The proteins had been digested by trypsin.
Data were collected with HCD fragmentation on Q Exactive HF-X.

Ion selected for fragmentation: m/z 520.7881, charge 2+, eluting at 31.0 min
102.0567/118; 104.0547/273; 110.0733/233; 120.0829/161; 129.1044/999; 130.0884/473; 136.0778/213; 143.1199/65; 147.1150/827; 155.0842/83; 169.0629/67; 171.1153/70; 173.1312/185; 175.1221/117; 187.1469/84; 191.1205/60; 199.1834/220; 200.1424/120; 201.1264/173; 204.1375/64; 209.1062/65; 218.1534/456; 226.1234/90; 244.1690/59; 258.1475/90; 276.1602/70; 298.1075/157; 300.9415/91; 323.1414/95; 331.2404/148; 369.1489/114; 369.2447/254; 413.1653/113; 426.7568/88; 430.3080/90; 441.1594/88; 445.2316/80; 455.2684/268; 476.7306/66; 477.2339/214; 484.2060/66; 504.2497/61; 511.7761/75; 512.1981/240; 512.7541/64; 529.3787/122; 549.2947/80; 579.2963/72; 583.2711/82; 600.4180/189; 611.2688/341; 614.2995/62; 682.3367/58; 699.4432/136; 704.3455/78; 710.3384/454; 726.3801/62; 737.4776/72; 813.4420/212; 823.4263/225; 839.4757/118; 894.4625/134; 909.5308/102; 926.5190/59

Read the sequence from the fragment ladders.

The neutral mass calculated from the precursor m/z 520.7881 and charge 2+ is 1039.562 Da.

y ladder from the C-terminus, baseline water + proton = 19.018:
y1 147.1150: +128.0972 = K
y2 218.1534: +71.0384 = A
y3 331.2404: +113.0870 = L/I
y4 430.3080: +99.0676 = V
y5 529.3787: +99.0707 = V
y6 600.4180: +71.0393 = A
y7 737.4776: +137.0596 = H
y9 909.5308: +172.0532 = a gap (could be D + G, in either order)
Delta mass, final y ion to intact peptide (MH+): 131.04 = M

Series: b; read from: N-terminus; start: a proton (1.007):
b? 441.1594: +440.1521 = an unread stretch
b? 512.1981: +71.0387 = A
b? 611.2688: +99.0707 = V
b? 710.3384: +99.0696 = V
b? 823.4263: +113.0879 = L/I
b? 894.4625: +71.0362 = A
Difference between MH+ less water and the last b ion: 128.10 = K

What the steps support is M(172.0532 Da)HAVVLAK; they leave the rest open. L is written for L/I.

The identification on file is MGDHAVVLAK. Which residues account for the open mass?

- GD: calculated 172.048, observed 172.0532
Total: 1039.548 Da calculated, 1039.562 Da from the precursor.

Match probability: 99%
Peak assignments:
147.12	y1
218.15	y2
331.24	y3
430.31	y4
529.38	y5
600.42	y6
737.48	y7
369.24	y7²⁺
426.76	y8²⁺
909.53	y9
455.27	y9²⁺
441.16	b4
512.20	b5
611.27	b6
710.34	b7
823.43	b8
894.46	b9
129.10	y1-H2O
130.09	y1-NH3
200.14	y2-H2O
201.13	y2-NH3
413.17	a4
484.21	a5
583.27	a6
143.12	AV-CO internal
171.12	AV internal
209.11	HA internal
104.05	imm(M)
110.07	imm(H)